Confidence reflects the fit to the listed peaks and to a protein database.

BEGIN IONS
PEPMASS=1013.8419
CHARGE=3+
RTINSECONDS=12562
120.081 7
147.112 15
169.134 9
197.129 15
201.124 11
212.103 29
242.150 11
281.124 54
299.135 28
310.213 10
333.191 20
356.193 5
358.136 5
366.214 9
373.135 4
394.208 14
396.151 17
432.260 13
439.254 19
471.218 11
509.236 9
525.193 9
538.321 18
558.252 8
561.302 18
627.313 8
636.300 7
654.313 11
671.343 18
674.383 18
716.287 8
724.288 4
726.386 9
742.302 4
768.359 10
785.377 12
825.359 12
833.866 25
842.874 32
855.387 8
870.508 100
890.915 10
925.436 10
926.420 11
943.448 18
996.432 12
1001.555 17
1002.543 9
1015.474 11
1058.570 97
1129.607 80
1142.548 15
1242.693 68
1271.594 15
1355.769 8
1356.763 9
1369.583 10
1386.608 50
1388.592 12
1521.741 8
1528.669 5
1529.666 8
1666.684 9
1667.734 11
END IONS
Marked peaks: [(147.112, "y1 +K"), (333.191, "y2 +W"), (432.260, "y3 +V"), (561.302, "y4 +E"), (674.383, "y5 +L"), (870.508, "y7 +PV"), (1001.555, "y8 +M"), (1058.570, "y9 +G"), (1129.607, "y10 +A"), (1242.693, "y11 +I"), (1355.769, "y12 +I"), (242.150, "b3 +IGA"), (356.193, "b4 +N"), (471.218, "b5 +D"), (671.343, "b7 +TV"), (785.377, "b8 +N"), (943.448, "b10 +SA"), (1142.548, "b12 +AQ"), (1271.594, "b13 +E"), (1386.608, "b14 +D"), (654.313, "b7-NH3"), (768.359, "b8-NH3"), (855.387, "b9-NH3"), (925.436, "b10-H2O"), (926.420, "b10-NH3"), (1369.583, "b14-NH3"), (169.134, "int PV-CO"), (197.129, "int PV"), (201.124, "int TV"), (212.103, "int PN"), (281.124, "int PNS-H2O"), (299.135, "int PNS"), (310.213, "int PVL"), (358.136, "int GAND"), (373.135, "int QED"), (439.254, "int PVLE"), (538.321, "int PVLEV"), (1356.763, "y12 M+1")]
First choice: IGANDTVNSAAQEDPNSIIAGMPVLEVWK
Estimated probability: 99%
Modified residues: none; Molecular formula: C132H211N35O45S; Calculated mass: 3038.5019 Da; Bond coverage: 20 of 28; Taxon: Homo sapiens; Precursor neutral mass: 3038.504 Da

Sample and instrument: In terms of species, the sample is from Homo sapiens. Conditions of this sample: method: Q Exactive, LC-MS/MS. Spectra were acquired by HCD fragmentation.